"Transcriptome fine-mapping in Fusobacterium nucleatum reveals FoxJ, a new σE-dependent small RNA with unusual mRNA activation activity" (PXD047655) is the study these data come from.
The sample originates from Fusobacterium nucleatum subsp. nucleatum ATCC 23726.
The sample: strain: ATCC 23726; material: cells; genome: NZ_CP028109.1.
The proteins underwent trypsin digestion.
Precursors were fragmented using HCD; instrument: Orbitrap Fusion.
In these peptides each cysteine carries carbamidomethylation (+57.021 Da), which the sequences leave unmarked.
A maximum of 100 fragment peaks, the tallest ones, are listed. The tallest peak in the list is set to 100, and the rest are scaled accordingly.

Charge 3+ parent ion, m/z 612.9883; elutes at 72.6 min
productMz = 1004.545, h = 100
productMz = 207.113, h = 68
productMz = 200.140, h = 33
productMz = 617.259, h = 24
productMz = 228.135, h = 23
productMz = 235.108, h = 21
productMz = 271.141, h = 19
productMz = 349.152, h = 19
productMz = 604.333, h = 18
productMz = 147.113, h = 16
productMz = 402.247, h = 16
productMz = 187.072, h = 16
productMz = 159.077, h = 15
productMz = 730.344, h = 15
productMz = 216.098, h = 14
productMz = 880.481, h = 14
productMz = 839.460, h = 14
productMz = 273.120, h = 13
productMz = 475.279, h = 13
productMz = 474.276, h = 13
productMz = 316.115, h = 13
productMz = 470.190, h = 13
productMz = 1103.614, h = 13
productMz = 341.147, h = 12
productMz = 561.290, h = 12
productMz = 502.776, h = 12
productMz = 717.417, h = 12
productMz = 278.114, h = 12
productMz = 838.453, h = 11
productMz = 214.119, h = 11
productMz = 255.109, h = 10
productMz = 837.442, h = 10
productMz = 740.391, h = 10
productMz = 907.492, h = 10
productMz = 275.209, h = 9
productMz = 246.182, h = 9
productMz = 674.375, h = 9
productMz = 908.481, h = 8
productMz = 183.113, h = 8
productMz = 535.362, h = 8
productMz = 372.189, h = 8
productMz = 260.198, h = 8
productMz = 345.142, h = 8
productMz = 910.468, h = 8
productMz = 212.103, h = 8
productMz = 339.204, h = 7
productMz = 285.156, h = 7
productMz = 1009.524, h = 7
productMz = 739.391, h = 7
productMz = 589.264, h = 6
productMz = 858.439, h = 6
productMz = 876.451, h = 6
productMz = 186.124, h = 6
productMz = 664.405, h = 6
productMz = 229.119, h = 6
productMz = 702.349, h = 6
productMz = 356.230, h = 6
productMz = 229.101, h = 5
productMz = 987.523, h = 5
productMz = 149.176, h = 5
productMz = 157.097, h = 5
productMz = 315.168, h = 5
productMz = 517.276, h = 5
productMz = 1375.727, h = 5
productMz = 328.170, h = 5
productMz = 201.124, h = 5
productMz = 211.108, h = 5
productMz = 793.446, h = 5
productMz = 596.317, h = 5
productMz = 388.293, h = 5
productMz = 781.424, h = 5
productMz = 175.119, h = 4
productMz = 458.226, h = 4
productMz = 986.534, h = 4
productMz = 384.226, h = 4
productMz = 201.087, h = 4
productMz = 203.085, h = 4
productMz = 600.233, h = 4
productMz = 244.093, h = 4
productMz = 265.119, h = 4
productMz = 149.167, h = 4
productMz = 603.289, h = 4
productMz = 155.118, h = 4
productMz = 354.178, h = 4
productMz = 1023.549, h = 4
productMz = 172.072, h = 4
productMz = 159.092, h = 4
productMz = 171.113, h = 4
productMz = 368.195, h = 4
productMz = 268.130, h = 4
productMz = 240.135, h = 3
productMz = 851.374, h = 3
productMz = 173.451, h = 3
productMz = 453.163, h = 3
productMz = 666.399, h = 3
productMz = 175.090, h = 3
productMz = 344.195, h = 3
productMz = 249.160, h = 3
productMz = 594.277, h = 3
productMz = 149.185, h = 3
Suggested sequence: AYNLGSQVPNEEFIKK
Match probability: 99%
Modifications: none
Formula: C83H129N21O26
Monoisotopic mass: 1835.9418 Da
Mass error: +0.7 ppm
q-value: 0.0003
Species: Fusobacterium nucleatum
Interpreted peaks: 147.113 y1 | 207.113 a2 | 235.108 b2 | 255.109 GSQ-H2O internal | 273.120 GSQ internal | 275.209 y2 | 285.156 NLG internal | 315.168 SQV internal | 341.147 PNE internal | 349.152 b3 | 372.189 NLGS internal | 388.293 y3 | 470.190 PNEE internal | 502.776 y8++ | 535.362 y4 | 589.264 b6-NH3 | 617.259 PNEEF internal | 664.405 y5 | 730.344 PNEEFI internal | 793.446 y6 | 907.492 y7 | 986.534 y8-H2O | 987.523 y8-NH3 | 1004.545 y8 | 1103.614 y9 | 1375.727 y12